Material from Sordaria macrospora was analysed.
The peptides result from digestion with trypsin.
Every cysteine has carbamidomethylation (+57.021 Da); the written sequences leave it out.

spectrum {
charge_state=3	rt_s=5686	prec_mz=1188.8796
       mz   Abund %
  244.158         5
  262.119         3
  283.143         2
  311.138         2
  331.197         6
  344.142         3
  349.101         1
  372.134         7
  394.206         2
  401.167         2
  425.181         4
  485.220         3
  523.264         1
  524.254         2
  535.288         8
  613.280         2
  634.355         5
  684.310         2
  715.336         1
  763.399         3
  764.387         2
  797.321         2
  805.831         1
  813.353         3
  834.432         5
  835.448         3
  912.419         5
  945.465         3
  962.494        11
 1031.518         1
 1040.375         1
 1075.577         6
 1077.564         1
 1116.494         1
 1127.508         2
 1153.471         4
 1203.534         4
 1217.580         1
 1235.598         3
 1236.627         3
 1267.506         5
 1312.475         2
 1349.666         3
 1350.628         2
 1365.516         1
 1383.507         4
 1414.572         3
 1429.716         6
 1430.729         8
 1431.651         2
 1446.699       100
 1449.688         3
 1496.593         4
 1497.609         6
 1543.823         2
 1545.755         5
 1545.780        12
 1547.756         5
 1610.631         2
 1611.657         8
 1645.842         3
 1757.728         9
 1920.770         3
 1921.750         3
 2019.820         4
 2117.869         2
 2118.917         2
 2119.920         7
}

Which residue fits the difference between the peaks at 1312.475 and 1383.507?
The gap equals 71.032 and corresponds to alanine (A), which has a residue mass of 71.037.

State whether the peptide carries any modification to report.
No, none to report.

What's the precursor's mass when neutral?
Multiplying (m/z − 1.00728) by 3 gives a neutral mass of 3563.617 Da.

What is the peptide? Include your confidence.
DDIGDDGDDAVHSAINFYVVPNCIQAEVGFSPK
Probability correct: 0.99
Could also be: nothing close

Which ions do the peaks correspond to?
1446.699  y13
1545.780  y14
962.494  y9
1757.728  b17
535.288  y5
372.134  int(PNC)
1075.577  y10
331.197  y3
634.355  y6
834.432  y8
1383.507  b14
2019.820  b19
425.181  int(NFY)
1496.593  b15
1235.598  y11
763.399  y7
485.220  int(PNCI)
1349.666  y12
262.119  int(NF)
945.465  y9-NH3
1920.770  b18
344.142  b3
283.143  int(FY-CO)
1610.631  b16
401.167  b4
797.321  b16-NH3^2
764.387  y14-H2O^2
1312.475  b13
684.310  int(PNCIQA)
311.138  int(FY)
2118.917  b20
805.831  b16^2
715.336  y13-NH3^2
1217.580  y11-H2O
1365.516  b14-H2O